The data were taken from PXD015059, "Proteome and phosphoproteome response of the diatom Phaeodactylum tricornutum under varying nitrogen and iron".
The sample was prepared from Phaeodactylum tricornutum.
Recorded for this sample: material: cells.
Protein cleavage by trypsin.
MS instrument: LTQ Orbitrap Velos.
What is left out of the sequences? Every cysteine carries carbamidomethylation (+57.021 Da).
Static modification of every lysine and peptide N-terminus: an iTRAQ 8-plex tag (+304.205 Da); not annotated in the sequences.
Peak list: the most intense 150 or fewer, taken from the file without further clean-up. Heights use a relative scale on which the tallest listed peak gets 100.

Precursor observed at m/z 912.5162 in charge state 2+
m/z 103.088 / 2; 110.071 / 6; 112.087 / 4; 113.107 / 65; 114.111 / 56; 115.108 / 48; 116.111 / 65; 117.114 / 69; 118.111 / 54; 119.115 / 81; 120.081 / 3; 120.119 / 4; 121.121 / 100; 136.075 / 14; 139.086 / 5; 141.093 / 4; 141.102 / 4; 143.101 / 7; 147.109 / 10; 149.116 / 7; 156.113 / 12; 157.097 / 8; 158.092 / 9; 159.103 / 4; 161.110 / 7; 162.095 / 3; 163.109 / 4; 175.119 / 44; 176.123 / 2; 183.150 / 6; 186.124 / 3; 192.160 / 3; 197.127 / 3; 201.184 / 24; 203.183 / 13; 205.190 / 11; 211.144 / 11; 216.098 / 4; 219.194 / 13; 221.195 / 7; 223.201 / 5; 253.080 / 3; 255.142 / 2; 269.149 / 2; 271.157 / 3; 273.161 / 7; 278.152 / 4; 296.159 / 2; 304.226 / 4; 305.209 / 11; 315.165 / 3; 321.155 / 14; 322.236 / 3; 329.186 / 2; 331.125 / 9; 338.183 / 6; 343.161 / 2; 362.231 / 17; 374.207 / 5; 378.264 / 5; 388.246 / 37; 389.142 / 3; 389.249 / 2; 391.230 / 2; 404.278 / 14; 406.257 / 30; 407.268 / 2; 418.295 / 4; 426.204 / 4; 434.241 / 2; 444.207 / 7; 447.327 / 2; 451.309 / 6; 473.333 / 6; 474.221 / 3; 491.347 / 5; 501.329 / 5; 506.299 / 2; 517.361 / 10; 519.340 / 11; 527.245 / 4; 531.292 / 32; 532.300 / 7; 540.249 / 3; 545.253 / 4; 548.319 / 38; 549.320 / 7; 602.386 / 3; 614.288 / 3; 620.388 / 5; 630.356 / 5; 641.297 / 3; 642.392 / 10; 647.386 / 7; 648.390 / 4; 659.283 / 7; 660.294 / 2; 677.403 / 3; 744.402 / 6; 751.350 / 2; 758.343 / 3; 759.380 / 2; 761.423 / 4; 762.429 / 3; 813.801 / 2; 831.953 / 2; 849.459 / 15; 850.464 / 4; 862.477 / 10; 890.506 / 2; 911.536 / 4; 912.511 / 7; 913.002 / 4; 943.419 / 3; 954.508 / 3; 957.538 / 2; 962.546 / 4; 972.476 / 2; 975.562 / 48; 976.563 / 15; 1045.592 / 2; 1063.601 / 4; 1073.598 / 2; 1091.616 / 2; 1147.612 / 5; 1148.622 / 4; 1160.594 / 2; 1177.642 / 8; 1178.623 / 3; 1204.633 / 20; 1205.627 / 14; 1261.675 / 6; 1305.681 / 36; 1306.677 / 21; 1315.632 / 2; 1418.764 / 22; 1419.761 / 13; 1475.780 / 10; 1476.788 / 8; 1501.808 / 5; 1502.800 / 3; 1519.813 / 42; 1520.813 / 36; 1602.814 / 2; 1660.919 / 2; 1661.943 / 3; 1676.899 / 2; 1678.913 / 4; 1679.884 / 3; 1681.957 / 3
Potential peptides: {"TITGGDLTNVPLYR": "99%"}
Formula: C74[13C]7H134N21[15N]O25 | Precursor mass error: +4.5 ppm | Cleavages seen: 11 of 13 | Protein: YCII-related domain-containing protein (PHATR_44072, B5Y595) | Position in protein: 192-205 | Organism: Phaeodactylum tricornutum | Precursor neutral mass: 1823.018 Da
Assignments:
| m/z | ion |
|---|---|
| 112.087 | imm. R-NH3 |
| 113.107 | reporter ion |
| 114.111 | reporter ion |
| 115.108 | reporter ion |
| 116.111 | reporter ion |
| 117.114 | reporter ion |
| 118.111 | reporter ion |
| 119.115 | reporter ion |
| 120.119 | reporter ion |
| 121.121 | reporter ion |
| 136.075 | imm. Y |
| 158.092 | y1-NH3 |
| 175.119 | y1 |
| 176.123 | y1 isotope |
| 183.150 | int(PL-CO) |
| 197.127 | int(VP) |
| 211.144 | int(PL) |
| 216.098 | int(TN) |
| 315.165 | int(TNV) |
| 321.155 | y2-NH3 |
| 331.125 | int(TGGD) |
| 338.183 | y2 |
| 343.161 | int(GGDL) |
| 374.207 | int(PLY) |
| 378.264 | a1 |
| 406.257 | b1 |
| 434.241 | y3-NH3 |
| 444.207 | int(DLTN) |
| 491.347 | a2 |
| 501.329 | b2-H2O |
| 519.340 | b2 |
| 531.292 | y4-NH3 |
| 532.300 | y4-NH3 isotope |
| 548.319 | y4 |
| 549.320 | y4 isotope |
| 602.386 | b3-H2O |
| 620.388 | b3 |
| 630.356 | y5-NH3 |
| 647.386 | y5 |
| 648.390 | y5 isotope |
| 677.403 | b4 |
| 744.402 | y6-NH3 |
| 761.423 | y6 |
| 762.429 | y6 isotope |
| 849.459 | b6 |
| 850.464 | b6 isotope |
| 862.477 | y7 |
| 912.511 | p^2 |
| 957.538 | y8-H2O |
| 962.546 | b7 |
| 975.562 | y8 |
| 976.563 | y8 isotope |
| 1045.592 | b8-H2O |
| 1063.601 | b8 |
| 1147.612 | y10 |
| 1148.622 | y10 isotope |
| 1160.594 | b9-NH3 |
| 1177.642 | b9 |
| 1204.633 | y11 |
| 1205.627 | y11 isotope |
| 1305.681 | y12 |
| 1306.677 | y12 isotope |
| 1418.764 | y13 |
| 1419.761 | y13 isotope |